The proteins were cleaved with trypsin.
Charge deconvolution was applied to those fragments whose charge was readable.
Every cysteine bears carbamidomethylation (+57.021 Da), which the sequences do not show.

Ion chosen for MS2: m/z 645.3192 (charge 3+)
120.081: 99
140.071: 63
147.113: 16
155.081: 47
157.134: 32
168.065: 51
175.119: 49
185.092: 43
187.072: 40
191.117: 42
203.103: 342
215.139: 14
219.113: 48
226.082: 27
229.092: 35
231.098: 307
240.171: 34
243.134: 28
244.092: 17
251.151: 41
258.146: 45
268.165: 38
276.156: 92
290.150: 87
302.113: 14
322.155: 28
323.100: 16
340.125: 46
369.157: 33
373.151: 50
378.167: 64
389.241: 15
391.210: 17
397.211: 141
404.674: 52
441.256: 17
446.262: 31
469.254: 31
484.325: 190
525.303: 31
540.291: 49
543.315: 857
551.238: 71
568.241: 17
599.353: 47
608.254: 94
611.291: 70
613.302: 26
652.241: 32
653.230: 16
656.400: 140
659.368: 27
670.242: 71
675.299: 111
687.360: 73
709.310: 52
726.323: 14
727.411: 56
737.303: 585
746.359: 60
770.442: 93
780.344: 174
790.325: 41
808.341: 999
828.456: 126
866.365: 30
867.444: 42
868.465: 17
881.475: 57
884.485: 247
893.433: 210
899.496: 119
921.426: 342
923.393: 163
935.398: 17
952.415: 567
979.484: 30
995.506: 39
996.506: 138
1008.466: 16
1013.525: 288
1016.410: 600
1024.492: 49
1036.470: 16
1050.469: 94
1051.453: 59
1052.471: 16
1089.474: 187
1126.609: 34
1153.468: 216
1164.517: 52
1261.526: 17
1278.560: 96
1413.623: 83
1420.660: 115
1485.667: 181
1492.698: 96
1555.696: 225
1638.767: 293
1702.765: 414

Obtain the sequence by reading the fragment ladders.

Charge 3+ and m/z 645.3192 put the neutral mass of the precursor at 1932.936 Da.

Reading the y ions from the C-terminus, with water plus a proton (19.018) as the start:
y1 147.113: +128.095 = K
y2 276.156: +129.043 = E
y3 389.241: +113.085 = L/I
y4 446.262: +57.021 = G
y5 543.315: +97.053 = P
y6 656.400: +113.085 = L/I
y7 770.442: +114.042 = N
y8 884.485: +114.043 = N
y9 1013.525: +129.040 = E
y10 1126.609: +113.084 = L/I
Gap from the last y ion to MH+: 807.33 = a gap of unknown composition

b ladder (N-terminus first), start = proton (1.007):
b? 391.210: +390.203 = a gap of unknown composition
b? 551.238: +160.028 = C(+57.02)
b? 608.254: +57.016 = G
b? 737.303: +129.049 = E
b? 808.341: +71.038 = A
b? 921.426: +113.085 = L/I
b? 1050.469: +129.043 = E
b? 1164.517: +114.048 = N
b? 1278.560: +114.043 = N

Partial sequence: [390.203 Da]CGEALENNLPGLEK. Leu and Ile weigh the same, so both are written L.

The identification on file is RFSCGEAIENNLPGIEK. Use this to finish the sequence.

- RFS: calculated 390.202, observed 390.203
The whole peptide comes to 1932.936 Da, against 1932.936 measured.

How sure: 99%
Peak annotations: imm F at 120.08 | y1 at 147.11 | PG internal at 155.08 | GE internal at 187.07 | IE-CO internal at 215.14 | EN-H2O internal at 226.08 | NN internal at 229.09 | IE internal at 243.13 | EN internal at 244.09 | y2-H2O at 258.15 | LPG internal at 268.17 | y2 at 276.16 | b6^2+ at 369.16 | y3 at 389.24 | b3 at 391.21 | PGIE internal at 397.21 | b7^2+ at 404.67 | y4 at 446.26 | y5-H2O at 525.30 | y5 at 543.32 | b4 at 551.24 | b5 at 608.25 | y6 at 656.40 | a6 at 709.31 | b6 at 737.30 | y7 at 770.44 | a7 at 780.34 | b7-H2O at 790.33 | b7 at 808.34 | y8 at 884.49 | a8 at 893.43 | b8 at 921.43 | y9-H2O at 995.51 | y9-NH3 at 996.51 | y9 at 1013.53 | b9 at 1050.47 | y10 at 1126.61 | b10 at 1164.52 | b11-NH3 at 1261.53 | b11 at 1278.56